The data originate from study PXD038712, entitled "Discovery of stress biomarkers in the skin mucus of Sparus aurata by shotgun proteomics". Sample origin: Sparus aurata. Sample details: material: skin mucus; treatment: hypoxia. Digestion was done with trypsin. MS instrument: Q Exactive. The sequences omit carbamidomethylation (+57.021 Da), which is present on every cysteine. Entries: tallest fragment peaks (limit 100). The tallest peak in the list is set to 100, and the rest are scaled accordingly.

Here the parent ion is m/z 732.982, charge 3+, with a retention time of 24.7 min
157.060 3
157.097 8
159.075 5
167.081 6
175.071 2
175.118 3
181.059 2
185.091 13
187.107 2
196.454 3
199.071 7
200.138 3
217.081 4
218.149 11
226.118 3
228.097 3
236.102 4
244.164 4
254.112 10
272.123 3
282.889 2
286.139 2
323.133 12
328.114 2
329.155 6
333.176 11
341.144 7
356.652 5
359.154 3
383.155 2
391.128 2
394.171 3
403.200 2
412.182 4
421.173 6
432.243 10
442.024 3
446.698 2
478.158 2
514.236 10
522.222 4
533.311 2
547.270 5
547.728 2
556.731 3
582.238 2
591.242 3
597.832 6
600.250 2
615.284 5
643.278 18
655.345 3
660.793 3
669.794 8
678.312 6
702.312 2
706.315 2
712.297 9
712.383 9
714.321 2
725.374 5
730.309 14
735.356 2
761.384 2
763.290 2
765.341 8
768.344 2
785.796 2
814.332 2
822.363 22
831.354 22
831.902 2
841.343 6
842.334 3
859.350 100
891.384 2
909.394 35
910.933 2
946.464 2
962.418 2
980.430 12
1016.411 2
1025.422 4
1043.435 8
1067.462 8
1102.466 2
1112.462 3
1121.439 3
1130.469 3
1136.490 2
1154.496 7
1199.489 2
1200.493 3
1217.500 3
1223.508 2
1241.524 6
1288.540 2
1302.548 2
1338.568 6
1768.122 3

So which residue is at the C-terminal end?
K, that is, lysine.

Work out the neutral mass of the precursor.
2195.924 Da = 3 × (m/z − 1.00728).

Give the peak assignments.
y2 +AK 218.149, y3 +D 333.176, y4 +V 432.243, y5 +D 547.270, y6 +M 678.312, y7 +S 765.341, y8 +G 822.363, y9 +S 909.394, y10 +A 980.430, y11 +S 1067.462, y12 +S 1154.496, y13 +S 1241.524, y14 +P 1338.568, y14^2+ 669.794, b3 +RGD 329.155, b5 +GQ 514.236, b6 +E 643.278, b7 +S 730.309, b8 +E 859.350, b10 +PS 1043.435, b10^2+ 522.222, b11 +S 1130.469, b12 +S 1217.500, b13 +A 1288.540, y2-H2O 200.138, y9-H2O 891.384, y10-H2O 962.418, y12-H2O 1136.490, y13-H2O 1223.508, y14-H2O^2+ 660.793, b7-H2O 712.297, b7-H2O^2+ 356.652, b8-H2O 841.343, b8-H2O^2+ 421.173, b10-H2O 1025.422, b11-H2O 1112.462, b11-H2O^2+ 556.731, b12-H2O 1199.489, b12-H2O^2+ 600.250, a6 615.284, a7 702.312, a8 831.354, a11 1102.466, int SS-H2O 157.060, int PS-CO 157.097, int SA 159.075, int PS-H2O 167.081, int SS 175.071, int PS 185.091, int ES-H2O 199.071, int ES 217.081, int PSS-H2O 254.112, int PSS 272.123, int VDA 286.139, int PSSS 359.154, int GSMD 391.128

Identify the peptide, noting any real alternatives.
RGDGQESEPSSSASGSMDVDAK
How sure: 99%

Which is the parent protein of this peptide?
Caspase-3 (CASP3, A0A671YFG9), residues 17 to 38.

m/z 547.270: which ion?
The signal at m/z 547.270 is annotated y5: the last 5 residues (DVDAK), charge 1+.

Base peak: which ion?
The annotation at m/z 859.350 is b8, which stands for the first 8 residues (RGDGQESE), charge 1+.

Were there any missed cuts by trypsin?
Yes: after R1 (1 in all).